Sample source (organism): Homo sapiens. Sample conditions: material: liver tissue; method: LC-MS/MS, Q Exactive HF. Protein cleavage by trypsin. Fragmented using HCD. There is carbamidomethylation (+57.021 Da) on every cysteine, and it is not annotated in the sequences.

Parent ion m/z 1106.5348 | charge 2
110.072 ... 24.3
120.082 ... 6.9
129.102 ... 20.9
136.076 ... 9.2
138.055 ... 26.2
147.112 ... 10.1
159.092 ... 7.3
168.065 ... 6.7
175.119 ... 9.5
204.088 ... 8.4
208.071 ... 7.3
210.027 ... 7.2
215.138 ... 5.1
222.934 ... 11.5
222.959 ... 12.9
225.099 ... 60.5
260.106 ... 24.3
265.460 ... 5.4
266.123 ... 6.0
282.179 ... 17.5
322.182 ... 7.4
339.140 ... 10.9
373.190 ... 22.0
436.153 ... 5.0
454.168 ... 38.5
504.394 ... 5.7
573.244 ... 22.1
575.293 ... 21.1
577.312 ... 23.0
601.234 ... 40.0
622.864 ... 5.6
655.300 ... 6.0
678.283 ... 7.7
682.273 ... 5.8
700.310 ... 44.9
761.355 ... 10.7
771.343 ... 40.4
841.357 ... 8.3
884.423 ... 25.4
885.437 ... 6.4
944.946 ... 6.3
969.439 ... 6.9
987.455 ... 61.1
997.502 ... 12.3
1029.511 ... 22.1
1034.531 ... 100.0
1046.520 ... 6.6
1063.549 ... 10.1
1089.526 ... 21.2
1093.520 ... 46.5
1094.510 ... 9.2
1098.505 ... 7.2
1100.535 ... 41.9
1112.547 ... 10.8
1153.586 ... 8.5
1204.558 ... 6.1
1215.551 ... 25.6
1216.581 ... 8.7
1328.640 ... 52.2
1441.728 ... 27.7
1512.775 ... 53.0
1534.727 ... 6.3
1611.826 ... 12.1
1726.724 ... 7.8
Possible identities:
#1 SHNN(+0.98)FVAILDLPEGEHQYK [0.60]
#2 SHNDFVAILDLPEGEHQYK [0.40]
Different peptides fit this precursor.
Precursor neutral mass: 2211.055 Da
Labelled peaks (first sequence): {"987.455": "y(8)", "225.099": "b(2)", "1512.775": "y(13)", "1328.640": "y(11)", "700.310": "b(6)", "1100.535": "y(9)", "771.343": "b(7)", "601.234": "b(5)", "454.168": "b(4)", "1441.728": "y(12)", "1215.551": "y(10)", "884.423": "b(8)", "110.072": "imm. H", "573.244": "a(5)", "575.293": "y(4)", "129.102": "y(1)-H2O", "997.502": "b(9)", "1611.826": "y(14)", "339.140": "b(3)", "1112.547": "b(10)", "761.355": "y(6)", "147.112": "y(1)", "136.076": "imm. Y", "1094.510": "b(10)-H2O", "678.283": "PEGEHQ internal", "969.439": "y(8)-H2O", "120.082": "imm. F", "266.123": "HQ internal", "436.153": "b(4)-H2O"}